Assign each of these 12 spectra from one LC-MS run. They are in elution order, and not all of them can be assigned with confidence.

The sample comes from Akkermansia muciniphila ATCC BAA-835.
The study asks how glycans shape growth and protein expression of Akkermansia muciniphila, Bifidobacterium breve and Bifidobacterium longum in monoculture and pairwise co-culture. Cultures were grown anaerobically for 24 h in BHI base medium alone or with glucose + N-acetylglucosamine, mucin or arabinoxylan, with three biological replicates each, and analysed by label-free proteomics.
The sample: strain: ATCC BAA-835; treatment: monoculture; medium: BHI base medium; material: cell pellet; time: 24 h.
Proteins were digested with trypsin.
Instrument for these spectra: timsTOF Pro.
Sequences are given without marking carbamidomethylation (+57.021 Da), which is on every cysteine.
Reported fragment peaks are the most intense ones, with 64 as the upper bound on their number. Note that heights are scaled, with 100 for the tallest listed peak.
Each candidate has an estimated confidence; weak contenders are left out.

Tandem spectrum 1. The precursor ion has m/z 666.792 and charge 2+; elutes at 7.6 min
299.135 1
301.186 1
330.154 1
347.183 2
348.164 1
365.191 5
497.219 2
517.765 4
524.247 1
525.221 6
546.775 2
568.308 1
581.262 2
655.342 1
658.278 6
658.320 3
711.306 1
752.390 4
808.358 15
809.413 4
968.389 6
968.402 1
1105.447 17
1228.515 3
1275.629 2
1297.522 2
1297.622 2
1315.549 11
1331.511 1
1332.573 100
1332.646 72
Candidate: NIHCPSSSSMGR (0.90)
Chemical formula: C51H85N19O19S2 | Protein's organism: Akkermansia muciniphila | Residues the ladder does not order: N1-I2, S6-R12
Interpreted peaks: 1332.573 prec; 1105.447 y10; 808.358 y8; 525.221 b4; 968.389 y9; 658.278 prec-NH3^2+; 365.191 b3; 347.183 b3-H2O; 711.306 y7; 348.164 b3-NH3

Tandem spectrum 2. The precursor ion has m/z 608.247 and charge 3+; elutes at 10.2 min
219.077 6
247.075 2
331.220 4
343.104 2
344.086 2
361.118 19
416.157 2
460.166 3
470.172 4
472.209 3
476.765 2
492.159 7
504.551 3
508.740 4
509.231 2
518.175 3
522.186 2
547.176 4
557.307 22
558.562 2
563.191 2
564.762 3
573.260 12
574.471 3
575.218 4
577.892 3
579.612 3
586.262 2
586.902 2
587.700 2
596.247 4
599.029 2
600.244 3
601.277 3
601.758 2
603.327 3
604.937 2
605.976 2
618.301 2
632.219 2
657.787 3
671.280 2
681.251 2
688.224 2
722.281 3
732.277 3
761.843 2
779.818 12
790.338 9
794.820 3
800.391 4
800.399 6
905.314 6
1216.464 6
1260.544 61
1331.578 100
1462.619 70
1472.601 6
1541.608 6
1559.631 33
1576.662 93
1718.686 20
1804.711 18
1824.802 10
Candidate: DMNMADETDGADPERR (0.99)
Chemical formula: C69H111N23O31S2 | Protein's organism: Akkermansia muciniphila | Residues the ladder does not order: D1-M2, T8-D9, G10-E14
Interpreted peaks: 1331.578 y12; 1576.662 y14; 1462.619 y13; 1260.544 y11; 1559.631 y14-NH3; 361.118 b3; 573.260 y10^2+; 492.159 b4; 219.077 a2; 800.399 y7; 508.740 y9^2+; 331.220 y2; 344.086 b3-NH3; 343.104 b3-H2O; 563.191 b5; 247.075 b2

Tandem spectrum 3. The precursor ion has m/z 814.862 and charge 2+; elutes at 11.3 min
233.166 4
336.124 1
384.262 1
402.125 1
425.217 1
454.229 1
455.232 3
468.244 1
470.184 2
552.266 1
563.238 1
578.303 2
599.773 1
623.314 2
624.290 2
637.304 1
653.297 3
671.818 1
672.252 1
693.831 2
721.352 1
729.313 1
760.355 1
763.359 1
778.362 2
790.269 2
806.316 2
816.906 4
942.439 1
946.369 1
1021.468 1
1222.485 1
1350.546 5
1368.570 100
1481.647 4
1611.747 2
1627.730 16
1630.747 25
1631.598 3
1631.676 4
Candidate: FIPEQDM(ox)EAQGYGK (0.60)
Interpreted peaks: 1368.570 y12; 1350.546 y12-H2O; 1481.647 y13; 233.166 a2; 623.314 y6; 563.238 y10-NH3^2+; 468.244 int IPEQ

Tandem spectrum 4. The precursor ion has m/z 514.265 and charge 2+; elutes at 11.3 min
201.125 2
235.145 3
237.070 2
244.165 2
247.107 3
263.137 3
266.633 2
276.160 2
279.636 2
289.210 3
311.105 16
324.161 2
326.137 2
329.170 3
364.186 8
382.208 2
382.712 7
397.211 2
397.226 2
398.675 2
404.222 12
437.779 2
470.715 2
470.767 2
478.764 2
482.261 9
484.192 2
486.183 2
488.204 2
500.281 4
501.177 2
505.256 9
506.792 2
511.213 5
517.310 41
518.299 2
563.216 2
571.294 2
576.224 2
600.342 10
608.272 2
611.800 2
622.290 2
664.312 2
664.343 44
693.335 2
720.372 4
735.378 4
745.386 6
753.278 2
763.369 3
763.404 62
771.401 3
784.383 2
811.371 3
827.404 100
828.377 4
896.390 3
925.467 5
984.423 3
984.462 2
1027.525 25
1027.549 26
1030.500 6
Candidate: TVYM(ox)LQTR (0.99)
Chemical formula: C44H74N12O14S | Protein's organism: Akkermansia muciniphila | Residues the ladder does not order: T1-V2, Q6-R8
Interpreted peaks: 827.404 y6; 763.404 y6-CH4SO; 664.343 y5; 517.310 y4; 1027.525 prec; 311.105 int YM(ox); 404.222 y3; 600.342 y5-CH4SO; 505.256 prec-H2O^2+; 364.186 b3; 511.213 b4; 500.281 y4-NH3; 235.145 int VY-CO; 263.137 int VY; 324.161 y5-NH3^2+; 201.125 b2

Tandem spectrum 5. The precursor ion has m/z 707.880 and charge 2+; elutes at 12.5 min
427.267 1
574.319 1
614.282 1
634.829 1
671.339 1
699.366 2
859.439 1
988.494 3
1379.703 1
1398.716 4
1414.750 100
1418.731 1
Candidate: KQAVEDAVNEIAK (0.90)
Chemical formula: C60H103N17O22 | Protein's organism: Akkermansia muciniphila | Residues the ladder does not order: K1-V4, E5-D6, A7-V8, N9-A12
Interpreted peaks: 1414.750 prec; 988.494 y9; 699.366 prec-NH3^2+; 427.267 b4; 574.319 y5; 634.829 b12^2+; 671.339 b6

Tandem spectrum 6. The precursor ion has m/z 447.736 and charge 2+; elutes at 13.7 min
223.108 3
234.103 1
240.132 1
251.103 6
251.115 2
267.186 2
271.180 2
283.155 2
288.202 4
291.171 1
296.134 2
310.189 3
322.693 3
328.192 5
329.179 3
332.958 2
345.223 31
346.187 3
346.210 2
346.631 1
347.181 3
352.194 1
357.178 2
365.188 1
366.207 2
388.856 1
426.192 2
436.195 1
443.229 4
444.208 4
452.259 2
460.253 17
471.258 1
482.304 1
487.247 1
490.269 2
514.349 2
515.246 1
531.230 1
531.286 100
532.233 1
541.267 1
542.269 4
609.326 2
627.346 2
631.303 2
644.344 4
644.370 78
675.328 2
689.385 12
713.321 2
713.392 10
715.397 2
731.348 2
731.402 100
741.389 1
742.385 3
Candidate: YSIADGIR (0.99)
Chemical formula: C39H63N11O13 | Protein's organism: Akkermansia muciniphila | Residues the ladder does not order: I7-R8
Interpreted peaks: 531.286 y5; 731.402 y7; 644.370 y6; 345.223 y3; 460.253 y4; 713.392 y7-H2O; 251.103 b2; 288.202 y2; 223.108 a2; 322.693 y6^2+; 357.178 int IADG; 366.207 y7^2+; 627.346 y6-NH3; 532.233 b5-H2O

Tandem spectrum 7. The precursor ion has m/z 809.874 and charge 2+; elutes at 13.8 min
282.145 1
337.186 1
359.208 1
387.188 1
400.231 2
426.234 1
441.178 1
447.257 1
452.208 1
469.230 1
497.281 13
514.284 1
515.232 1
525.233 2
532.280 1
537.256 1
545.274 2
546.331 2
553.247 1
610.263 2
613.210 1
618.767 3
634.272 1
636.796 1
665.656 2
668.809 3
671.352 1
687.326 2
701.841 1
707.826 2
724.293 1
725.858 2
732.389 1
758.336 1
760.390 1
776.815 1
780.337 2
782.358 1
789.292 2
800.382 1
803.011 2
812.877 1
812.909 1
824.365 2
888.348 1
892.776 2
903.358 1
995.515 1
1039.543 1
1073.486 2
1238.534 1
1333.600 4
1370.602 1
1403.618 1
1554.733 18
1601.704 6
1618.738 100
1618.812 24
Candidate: HEM(ox)M(ox)DLVLVDGEAK (0.60)
Interpreted peaks: 1618.738 prec; 789.292 b6; 824.365 b7-CH4SO; 387.188 y4-NH3; 888.348 b7

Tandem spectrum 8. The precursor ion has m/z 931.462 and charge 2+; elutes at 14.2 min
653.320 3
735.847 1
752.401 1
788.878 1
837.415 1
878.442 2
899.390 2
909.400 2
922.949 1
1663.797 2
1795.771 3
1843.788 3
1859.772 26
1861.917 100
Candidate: VVSTHEVTVSTDTMLDK (0.90)
Chemical formula: C78H132N20O30S | Protein's organism: Akkermansia muciniphila | Residues the ladder does not order: T4-E6, T8-K17
Interpreted peaks: 1861.917 prec; 653.320 b6; 1663.797 y15; 922.949 prec-NH3^2+; 788.878 y14^2+; 752.401 b7

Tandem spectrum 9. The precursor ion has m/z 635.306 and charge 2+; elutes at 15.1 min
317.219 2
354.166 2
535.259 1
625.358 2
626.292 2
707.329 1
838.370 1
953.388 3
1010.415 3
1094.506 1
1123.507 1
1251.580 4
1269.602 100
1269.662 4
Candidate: RNMGFTMDGLK (0.90)
Chemical formula: C53H88N16O16S2 | Protein's organism: Akkermansia muciniphila | Residues the ladder does not order: R1-T6
Interpreted peaks: 1269.602 prec; 1010.415 b9; 953.388 b8; 626.292 prec-H2O^2+; 317.219 y3; 354.166 b6^2+; 707.329 b6; 838.370 b7; 1123.507 b10

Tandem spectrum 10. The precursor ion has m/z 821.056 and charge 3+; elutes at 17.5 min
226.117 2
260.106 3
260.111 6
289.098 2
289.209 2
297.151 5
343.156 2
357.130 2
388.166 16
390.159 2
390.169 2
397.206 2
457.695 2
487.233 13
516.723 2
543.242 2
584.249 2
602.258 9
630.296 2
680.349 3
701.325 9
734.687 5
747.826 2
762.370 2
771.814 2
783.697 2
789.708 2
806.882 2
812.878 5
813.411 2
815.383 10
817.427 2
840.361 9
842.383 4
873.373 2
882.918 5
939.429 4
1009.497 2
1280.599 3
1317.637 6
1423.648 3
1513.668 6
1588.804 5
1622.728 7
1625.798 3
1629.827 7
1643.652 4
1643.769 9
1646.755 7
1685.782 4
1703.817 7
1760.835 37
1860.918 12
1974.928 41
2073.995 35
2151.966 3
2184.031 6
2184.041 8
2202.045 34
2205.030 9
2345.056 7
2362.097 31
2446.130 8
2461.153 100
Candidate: VCQVDVGDGTLHQIVCGAQNYK (0.99)
Chemical formula: C103H165N31O35S2 | Protein's organism: Akkermansia muciniphila | Residues the ladder does not order: G9-L11, H12-I14, C16-N20, Y21-K22
Interpreted peaks: 2461.153 prec; 1974.928 y18; 1760.835 y16; 2073.995 y19; 2202.045 y20; 2362.097 y21; 388.166 b3; 487.233 b4; 815.383 prec-NH3^3+; 701.325 b6; 602.258 b5; 840.361 y7; 2184.041 y20-H2O; 1703.817 y15; 2345.056 y21-NH3; 1317.637 y11; 1588.804 y14; 882.918 b16-NH3^2+; 734.687 y20^3+; 939.429 y8; 1685.782 y15-H2O; 260.106 b2; 2151.966 b20; 873.373 b8; 289.098 int CQ; 584.249 b5-H2O

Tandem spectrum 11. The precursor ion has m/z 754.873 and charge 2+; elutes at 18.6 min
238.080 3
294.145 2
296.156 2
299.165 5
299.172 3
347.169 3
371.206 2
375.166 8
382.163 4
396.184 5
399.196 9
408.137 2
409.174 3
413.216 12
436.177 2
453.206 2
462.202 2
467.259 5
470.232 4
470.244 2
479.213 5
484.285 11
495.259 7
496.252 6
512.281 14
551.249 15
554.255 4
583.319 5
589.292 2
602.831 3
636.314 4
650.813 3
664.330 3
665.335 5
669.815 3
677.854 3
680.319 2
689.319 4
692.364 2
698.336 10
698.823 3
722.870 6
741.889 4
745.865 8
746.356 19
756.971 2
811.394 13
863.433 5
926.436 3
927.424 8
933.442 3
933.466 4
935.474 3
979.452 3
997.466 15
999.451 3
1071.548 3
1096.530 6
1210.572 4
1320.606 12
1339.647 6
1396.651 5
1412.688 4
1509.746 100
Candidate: IGQNVADFLAADM(ox)K (0.99)
Chemical formula: C65H105N17O22S | Protein's organism: Akkermansia muciniphila | Residues the ladder does not order: I1-G2, M13-K14
Interpreted peaks: 746.356 prec-NH3^2+; 997.466 y9; 551.249 y5; 512.281 b5; 811.394 y7; 1320.606 y12-H2O; 413.216 b4; 484.285 a5; 698.336 b7; 399.196 int GQNV; 745.865 prec-H2O^2+; 495.259 b5-NH3; 1096.530 y10; 722.870 prec-CH4SO^2+; 583.319 b6; 396.184 b4-NH3; 933.466 y9-CH4SO; 1210.572 y11; 689.319 y13-H2O^2+; 979.452 y9-H2O; 926.436 y8; 664.330 y6; 669.815 y12^2+; 409.174 y3; 299.172 b3; 462.202 y4-H2O; 294.145 y2

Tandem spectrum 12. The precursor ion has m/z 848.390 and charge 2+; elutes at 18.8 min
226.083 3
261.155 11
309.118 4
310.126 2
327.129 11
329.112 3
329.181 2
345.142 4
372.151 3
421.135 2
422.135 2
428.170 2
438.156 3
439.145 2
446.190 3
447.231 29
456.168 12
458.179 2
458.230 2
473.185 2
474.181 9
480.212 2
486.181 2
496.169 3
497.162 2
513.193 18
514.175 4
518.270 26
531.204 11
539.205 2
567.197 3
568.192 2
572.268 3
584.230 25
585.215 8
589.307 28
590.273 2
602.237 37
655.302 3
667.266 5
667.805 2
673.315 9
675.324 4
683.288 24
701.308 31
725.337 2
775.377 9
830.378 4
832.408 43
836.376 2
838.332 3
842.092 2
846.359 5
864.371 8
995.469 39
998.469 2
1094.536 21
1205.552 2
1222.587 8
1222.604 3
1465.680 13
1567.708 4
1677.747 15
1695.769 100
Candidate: ETNEGAVYGWAAWNK (0.99)
Chemical formula: C77H106N20O24 | Protein's organism: Akkermansia muciniphila | Residues the ladder does not order: E1-T2, N14-K15
Interpreted peaks: 1695.769 prec; 832.408 y7; 995.469 y8; 602.237 b6; 701.308 b7; 447.231 y3; 589.307 y5; 518.270 y4; 584.230 b6-H2O; 1094.536 y9; 513.193 b5-H2O; 1465.680 y13; 456.168 b4-H2O; 261.155 y2; 327.129 b3-H2O; 531.204 b5; 775.377 y6; 474.181 b4; 673.315 a7; 864.371 b8; 585.215 b6-NH3; 846.359 b8-H2O; 345.142 b3; 514.175 b5-NH3; 1222.604 y11; 372.151 int NEGA; 446.190 a4; 836.376 a8; 667.805 y12-NH3^2+